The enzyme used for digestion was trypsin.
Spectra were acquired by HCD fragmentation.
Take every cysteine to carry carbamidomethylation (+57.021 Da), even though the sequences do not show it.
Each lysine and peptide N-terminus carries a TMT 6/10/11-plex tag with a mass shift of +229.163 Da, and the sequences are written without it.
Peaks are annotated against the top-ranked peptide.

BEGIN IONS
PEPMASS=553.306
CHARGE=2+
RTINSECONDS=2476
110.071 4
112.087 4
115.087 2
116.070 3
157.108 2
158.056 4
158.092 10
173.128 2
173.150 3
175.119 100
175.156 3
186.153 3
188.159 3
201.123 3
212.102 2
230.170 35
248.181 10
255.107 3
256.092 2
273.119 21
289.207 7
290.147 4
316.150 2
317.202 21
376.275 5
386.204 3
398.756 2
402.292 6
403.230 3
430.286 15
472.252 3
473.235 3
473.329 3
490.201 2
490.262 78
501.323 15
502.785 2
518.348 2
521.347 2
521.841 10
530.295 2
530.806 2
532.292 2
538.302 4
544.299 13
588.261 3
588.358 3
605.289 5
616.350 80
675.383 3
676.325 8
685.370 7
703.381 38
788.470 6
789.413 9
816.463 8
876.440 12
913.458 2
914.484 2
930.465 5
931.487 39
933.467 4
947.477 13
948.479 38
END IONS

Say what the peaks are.
| m/z | ion |
|---|---|
| 175.119 | y1 +R |
| 290.147 | y2 +D |
| 403.230 | y3 +L |
| 490.262 | y4 +S |
| 605.289 | y5 +D |
| 676.325 | y6 +A |
| 789.413 | y7 +L |
| 317.202 | b1 +S |
| 430.286 | b2 +L |
| 501.323 | b3 +A |
| 616.350 | b4 +D |
| 703.381 | b5 +S |
| 816.463 | b6 +L |
| 931.487 | b7 +D |
| 157.108 | y1-H2O |
| 158.092 | y1-NH3 |
| 273.119 | y2-NH3 |
| 386.204 | y3-NH3 |
| 472.252 | y4-H2O |
| 473.235 | y4-NH3 |
| 588.261 | y5-NH3 |
| 685.370 | b5-H2O |
| 289.207 | a1 |
| 402.292 | a2 |
| 473.329 | a3 |
| 588.358 | a4 |
| 675.383 | a5 |
| 788.470 | a6 |
| 544.299 | precursor-H2O 2+ |
| 173.128 | internal-SL-CO |
| 201.123 | internal-SL |
| 316.150 | internal-DSL |
| 112.087 | Imm-R-NH3 |
| 230.170 | whole tag |

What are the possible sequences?
SLADSLDR
Est. probability: 99%
Alternatives: none in contention

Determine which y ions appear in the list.
y1, y2, y3, y4, y5, y6 and y7.